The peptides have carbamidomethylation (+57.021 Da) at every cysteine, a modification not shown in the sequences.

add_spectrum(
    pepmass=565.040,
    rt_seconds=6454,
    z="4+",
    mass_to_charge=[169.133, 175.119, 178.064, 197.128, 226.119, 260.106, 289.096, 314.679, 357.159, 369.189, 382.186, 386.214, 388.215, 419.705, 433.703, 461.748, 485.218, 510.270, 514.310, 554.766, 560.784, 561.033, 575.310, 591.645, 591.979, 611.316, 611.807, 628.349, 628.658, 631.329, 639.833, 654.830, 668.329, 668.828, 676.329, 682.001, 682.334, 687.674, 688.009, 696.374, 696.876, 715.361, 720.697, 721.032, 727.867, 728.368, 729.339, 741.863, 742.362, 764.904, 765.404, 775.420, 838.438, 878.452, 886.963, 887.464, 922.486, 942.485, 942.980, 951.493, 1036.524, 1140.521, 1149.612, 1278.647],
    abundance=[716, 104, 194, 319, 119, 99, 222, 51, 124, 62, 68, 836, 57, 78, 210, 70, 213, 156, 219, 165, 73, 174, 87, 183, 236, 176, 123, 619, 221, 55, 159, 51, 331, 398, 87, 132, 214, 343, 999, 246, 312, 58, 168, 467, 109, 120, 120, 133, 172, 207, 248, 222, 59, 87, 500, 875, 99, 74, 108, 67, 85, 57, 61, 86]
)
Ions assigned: 175.119 y1; 386.214 y3; 514.310 y4; 628.349 y5; 314.679 y5^2; 775.420 y6; 388.215 y6^2; 922.486 y7; 461.748 y7^2; 1036.524 y8; 1149.612 y9; 575.310 y9^2; 1278.647 y10; 639.833 y10^2; 696.374 y11^2; 764.904 y12^2; 510.270 y12^3; 838.438 y13^2; 886.963 y14^2; 591.645 y14^3; 687.674 y16^3; 720.697 y17^3; 197.128 b2; 357.159 b3; 485.218 b4; 729.339 b6; 433.703 b7^2; 554.766 b9^2; 668.329 b11^2; 741.863 b12^2; 369.189 y3-NH3; 878.452 y14-NH3^2; 942.485 y15-NH3^2; 169.133 a2; 560.784 precursor-NH3^4; 226.119 int QP; 260.106 int VC; 289.096 int CQ; 382.186 int PFH; 561.033 precursor-NH3^4 M+1; 591.979 y14^3 M+1; 668.828 b11^2 M+1; 696.876 y11^2 M+1; 742.362 b12^2 M+1; 765.404 y12^2 M+1; 887.464 y14^2 M+1; 942.980 y15-NH3^2 M+1
Leading candidate: PVCQPFHLELNFFNKPNR (confidence 99%)
Calculated monoisotopic mass: 2256.1262 Da
Share of listed intensity explained: 76%
Neutral mass: 2256.131 Da
Residues whose order the peaks leave open: P16-N17

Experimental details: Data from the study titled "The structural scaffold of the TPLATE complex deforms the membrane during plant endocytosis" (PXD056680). The biological source of the sample is Arabidopsis thaliana. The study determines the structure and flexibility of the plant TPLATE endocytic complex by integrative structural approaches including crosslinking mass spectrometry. Digested with trypsin.